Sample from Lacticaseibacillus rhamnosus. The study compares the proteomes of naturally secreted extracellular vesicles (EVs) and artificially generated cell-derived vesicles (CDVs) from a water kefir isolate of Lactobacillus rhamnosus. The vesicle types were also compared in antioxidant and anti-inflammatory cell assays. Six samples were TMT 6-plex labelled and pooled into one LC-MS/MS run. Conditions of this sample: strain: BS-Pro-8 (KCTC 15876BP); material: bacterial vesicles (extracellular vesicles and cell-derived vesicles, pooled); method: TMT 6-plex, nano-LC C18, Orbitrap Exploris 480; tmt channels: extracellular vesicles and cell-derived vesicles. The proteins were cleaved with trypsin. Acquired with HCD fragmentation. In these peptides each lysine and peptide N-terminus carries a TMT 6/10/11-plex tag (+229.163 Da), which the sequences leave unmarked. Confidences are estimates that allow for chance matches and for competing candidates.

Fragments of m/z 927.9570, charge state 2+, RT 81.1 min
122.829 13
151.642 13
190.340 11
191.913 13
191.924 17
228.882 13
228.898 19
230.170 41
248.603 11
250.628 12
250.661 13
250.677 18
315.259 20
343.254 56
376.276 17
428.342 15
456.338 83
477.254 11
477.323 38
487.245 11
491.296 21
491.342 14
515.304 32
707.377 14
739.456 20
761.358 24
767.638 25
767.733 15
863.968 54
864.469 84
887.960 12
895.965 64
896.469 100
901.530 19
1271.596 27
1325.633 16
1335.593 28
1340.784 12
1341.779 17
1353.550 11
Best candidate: IIPADM(+15.99)M(+15.99)DDDTK, probable
Molecular formula: C72[13C]8H133N15[15N]2O28S2 | Theoretical neutral mass: 1853.9156 Da | Mass error: -8.7 ppm | Matched intensity: 47% | Bond coverage: 6 of 11 | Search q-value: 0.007 | Order taken from the database: P3-D5, M6-D8
Labelled peaks:
230.170  intact tag
315.259  a1
343.254  b1
376.276  y1
428.342  a2
456.338  b2
477.323  y2
707.377  y4
739.456  b5
895.965  prec-CH4SO++
896.469  prec-CH4SO++ isotope
1335.593  y10-CH4SO